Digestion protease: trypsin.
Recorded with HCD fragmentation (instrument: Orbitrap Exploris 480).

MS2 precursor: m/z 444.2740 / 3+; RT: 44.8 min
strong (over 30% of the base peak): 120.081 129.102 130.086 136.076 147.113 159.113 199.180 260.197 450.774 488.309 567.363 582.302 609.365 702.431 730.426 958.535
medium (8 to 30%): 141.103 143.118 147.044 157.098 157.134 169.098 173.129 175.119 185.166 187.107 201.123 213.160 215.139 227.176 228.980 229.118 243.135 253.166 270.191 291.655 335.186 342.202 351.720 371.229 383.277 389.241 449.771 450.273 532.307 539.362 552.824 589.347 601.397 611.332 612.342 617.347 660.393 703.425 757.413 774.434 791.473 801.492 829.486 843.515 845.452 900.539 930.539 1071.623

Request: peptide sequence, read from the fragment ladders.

Given a precursor m/z of 444.2740 and a charge of 3+, the neutral mass equals 1329.800 Da.

y series, reading in from the C-terminus, initial value water plus a proton (19.018):
y1 147.113: +128.095 = K
y2 260.197: +113.084 = L/I
y3 389.241: +129.044 = E
y4 488.309: +99.068 = V
y5 601.397: +113.088 = L/I
From the last y ion to the whole peptide (MH+): 729.41 = a gap, not read here

The b-ion series, read from the N-terminus, with a start of 1.007 (one proton):
b2 227.176: +226.169 = maybe L/I + L/I
b3 383.277: +156.101 = R
b5 567.363: +184.086 = a gap that may be P + S (this step gives no order)
b6 730.426: +163.063 = Y
b7 843.515: +113.089 = L/I
b9 1071.623: +228.108 = a gap that may be D + L/I, or E + V, or M + P (this step gives no order)
Whole peptide (MH+, less water) minus the last b ion: 241.17 = a gap that may be K + L/I (this step gives no order)

Putting the steps together: {226.169}R{184.086}YLVELK. This is not a full sequence. Any L could be I.

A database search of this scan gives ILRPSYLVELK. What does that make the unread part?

IL weighs 226.168, for the gap of 226.169.
PS weighs 184.085, for the gap of 184.086.
Total: 1329.802 Da calculated, 1329.800 Da from the precursor.

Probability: 0.99
Peak annotations: 147.11 y1; 260.20 y2; 389.24 y3; 488.31 y4; 601.40 y5; 552.82 y9(2+); 609.37 y10(2+); 227.18 b2; 383.28 b3; 567.36 b5; 730.43 b6; 843.52 b7; 1071.62 b9; 129.10 y1-H2O; 130.09 y1-NH3; 371.23 y3-H2O; 930.54 y8-H2O; 199.18 a2; 702.43 a6; 185.17 LV-CO internal; 201.12 VE-CO internal; 213.16 LV internal; 215.14 EL-CO internal; 229.12 VE internal; 243.14 EL internal; 270.19 LR internal; 342.20 LVE internal; 136.08 immonium Y